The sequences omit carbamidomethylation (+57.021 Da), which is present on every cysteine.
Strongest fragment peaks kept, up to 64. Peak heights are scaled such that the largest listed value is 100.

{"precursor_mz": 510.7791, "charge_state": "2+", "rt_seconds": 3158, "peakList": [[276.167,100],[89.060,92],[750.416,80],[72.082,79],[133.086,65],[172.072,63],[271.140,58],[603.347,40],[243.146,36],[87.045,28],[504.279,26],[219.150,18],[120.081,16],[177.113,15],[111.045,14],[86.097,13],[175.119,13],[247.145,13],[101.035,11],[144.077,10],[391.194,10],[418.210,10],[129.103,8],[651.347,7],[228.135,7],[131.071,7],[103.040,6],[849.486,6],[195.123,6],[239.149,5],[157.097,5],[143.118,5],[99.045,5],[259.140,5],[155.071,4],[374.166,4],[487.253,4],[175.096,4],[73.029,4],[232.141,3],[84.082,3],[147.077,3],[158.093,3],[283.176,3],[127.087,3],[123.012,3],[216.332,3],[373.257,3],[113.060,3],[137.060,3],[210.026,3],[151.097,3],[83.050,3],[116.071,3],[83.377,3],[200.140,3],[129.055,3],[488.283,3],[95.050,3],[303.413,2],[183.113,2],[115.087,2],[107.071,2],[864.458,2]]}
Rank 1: [Carbamyl]-LNVYDVVR (good, 85%)
Mods: carbamylation on the N-terminus; Monoisotopic mass: 1019.5400 Da; Mass error: +3.6 ppm; Intensity explained: 32%; Bond coverage: 6 of 7; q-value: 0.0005; From protein: Large ribosomal subunit protein uL4 (rplD, A0A0S4KQI6)
Assignments: y(1) = 175.119, y(3) = 373.257, y(4) = 488.283, y(5) = 651.347, y(6) = 750.416, y(7) = 864.458, b(1) = 157.097, b(2) = 271.140, y(1)-NH3 = 158.093, a(1) = 129.103, a(2) = 243.146, V immonium = 72.082, L/I immonium = 86.097

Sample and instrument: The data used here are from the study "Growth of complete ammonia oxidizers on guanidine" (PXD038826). The sample analysed here came from Candidatus Nitrospira inopinata. Enzyme: trypsin. Instrument: Q Exactive HF; fragmentation: HCD.